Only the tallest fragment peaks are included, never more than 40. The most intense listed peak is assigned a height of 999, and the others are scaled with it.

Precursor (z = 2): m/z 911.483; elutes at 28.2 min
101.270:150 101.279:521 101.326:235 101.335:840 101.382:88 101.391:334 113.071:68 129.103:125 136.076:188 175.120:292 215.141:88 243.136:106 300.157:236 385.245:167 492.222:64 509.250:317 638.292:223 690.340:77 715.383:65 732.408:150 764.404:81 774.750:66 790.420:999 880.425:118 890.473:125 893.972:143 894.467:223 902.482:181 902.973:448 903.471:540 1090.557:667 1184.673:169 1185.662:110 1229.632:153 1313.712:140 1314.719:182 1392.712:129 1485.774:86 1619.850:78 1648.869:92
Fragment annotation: 175.120 [y1+ +R] | 509.250 [y4+ +NGY] | 638.292 [y5+ +E] | 880.425 [y7+ +LE] | 1090.557 [y9+ +PI] | 790.420 [y13++] | 243.136 [b2+ +IE] | 300.157 [b3+ +G] | 732.408 [b6+ +IYR] | 1184.673 [b10+] | 1313.712 [b11+ +E] | 492.222 [y4-NH3+] | 1229.632 [y10-NH3+] | 715.383 [b6-NH3+] | 215.141 [a2+] | 902.482 [precursor-H2O++] | 902.973 [precursor-NH3++] | 136.076 [Y immonium] | 903.471 [precursor-NH3++ M+1] | 1314.719 [b11+ M+1]
Putative peptide: IEGIYRPILEENGYR
ID confidence: secure, 99%
Mods: none; Formula: C82H128N22O25; Bonds covered: 7 of 14; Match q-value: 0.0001; Protein match: DRTGG domain-containing protein (SAMN02745219_01242, A0A1M6EMC6); Observed mass: 1820.951 Da

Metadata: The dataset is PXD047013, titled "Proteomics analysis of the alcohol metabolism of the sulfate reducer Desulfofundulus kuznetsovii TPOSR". The sample was obtained from Desulfofundulus sp. TPOSR. Recorded for this sample: strain: TPOSR (DSM 110707); genome: GCF_011393055.1; material: cells; treatment: lactate (20 mM) as electron donor; time: mid-exponential phase. Proteins were cut into peptides with trypsin. Instrument: Orbitrap Exploris 480, HCD.